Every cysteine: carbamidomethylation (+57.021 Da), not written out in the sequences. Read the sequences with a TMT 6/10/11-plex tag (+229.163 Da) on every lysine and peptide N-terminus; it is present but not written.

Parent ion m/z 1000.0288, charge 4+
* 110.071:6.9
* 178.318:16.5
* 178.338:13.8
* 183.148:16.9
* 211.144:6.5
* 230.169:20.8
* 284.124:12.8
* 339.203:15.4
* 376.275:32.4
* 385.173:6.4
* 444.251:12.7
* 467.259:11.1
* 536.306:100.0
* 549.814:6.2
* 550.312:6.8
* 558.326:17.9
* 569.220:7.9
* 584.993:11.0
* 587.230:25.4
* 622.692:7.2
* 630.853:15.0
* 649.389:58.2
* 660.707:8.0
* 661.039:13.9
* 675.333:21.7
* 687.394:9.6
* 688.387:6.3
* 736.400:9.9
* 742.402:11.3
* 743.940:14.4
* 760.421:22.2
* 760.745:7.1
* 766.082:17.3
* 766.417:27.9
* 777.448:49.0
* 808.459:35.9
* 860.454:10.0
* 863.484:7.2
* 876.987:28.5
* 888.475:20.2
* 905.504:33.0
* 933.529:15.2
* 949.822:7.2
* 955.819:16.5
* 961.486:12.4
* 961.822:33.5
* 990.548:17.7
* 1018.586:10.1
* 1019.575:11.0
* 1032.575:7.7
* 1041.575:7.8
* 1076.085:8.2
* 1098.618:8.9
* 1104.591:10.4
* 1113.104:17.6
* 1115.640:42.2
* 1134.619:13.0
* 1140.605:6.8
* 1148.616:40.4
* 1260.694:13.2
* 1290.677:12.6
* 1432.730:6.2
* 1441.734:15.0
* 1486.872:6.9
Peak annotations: 376.275 -> y1 +K; 536.306 -> y2 +C; 649.389 -> y3 +I; 777.448 -> y4 +Q; 905.504 -> y5 +Q; 1018.586 -> y6 +L; 1115.640 -> y7 +P; 558.326 -> y7 2+; 675.333 -> b4; 1260.694 -> b7 +LKD; 630.853 -> b7 2+; 687.394 -> b8 2+ +I; 1486.872 -> b9 +I; 743.940 -> b9 2+; 808.459 -> b10 2+ +E; 876.987 -> b11 2+ +H; 584.993 -> b11 3+; 933.529 -> b12 2+ +L; 622.692 -> b12 3+; 990.548 -> b13 2+ +N; 660.707 -> b13 3+; 1113.104 -> b16 2+ +TSG; 742.402 -> b16 3+; 1148.616 -> b17 2+ +A; 766.082 -> b17 3+; 860.454 -> b20 3+ +PAD; 1441.734 -> b23 2+ +TSD; 961.486 -> b23 3+; 760.421 -> y4-NH3; 888.475 -> y5-NH3; 1098.618 -> y7-NH3; 549.814 -> y7-NH3 2+; 1032.575 -> b14-NH3 2+; 1076.085 -> b15-NH3 2+; 1104.591 -> b16-NH3 2+; 1432.730 -> b23-H2O 2+; 183.148 -> internal PL-CO; 211.144 -> internal PL; 284.124 -> internal PAD; 339.203 -> internal PLQ; 385.173 -> internal PADT; 467.259 -> internal PLQQ; 587.230 -> internal PADTSD; 110.071 -> immonium H; 230.169 -> whole tag; 550.312 -> y7-NH3 2+ iso1; 661.039 -> b13 3+ iso1; 766.417 -> b17 3+ iso1; 961.822 -> b23 3+ iso1
Top candidate: MAQDLKDIIEHLNTSGAPADTSDPLQQICK - confident
Molecular formula: C163[13C]12H289N42[15N]3O56S2; Precursor error: -1.1 ppm; Protein match: Nuclear pore glycoprotein p62 (NUP62, P37198); Species: Homo sapiens; Neutral mass: 3996.086 Da; Order not fixed by the main ion series: M1-D4, L5-D7, T14-G16, P18-D20, T21-D23

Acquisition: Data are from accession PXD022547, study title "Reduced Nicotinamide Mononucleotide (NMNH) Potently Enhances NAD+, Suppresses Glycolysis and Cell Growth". Species sampled: Homo sapiens. Experimental condition: material: cultured cells. Cleaved with trypsin. Setup: Orbitrap Fusion Lumos, HCD.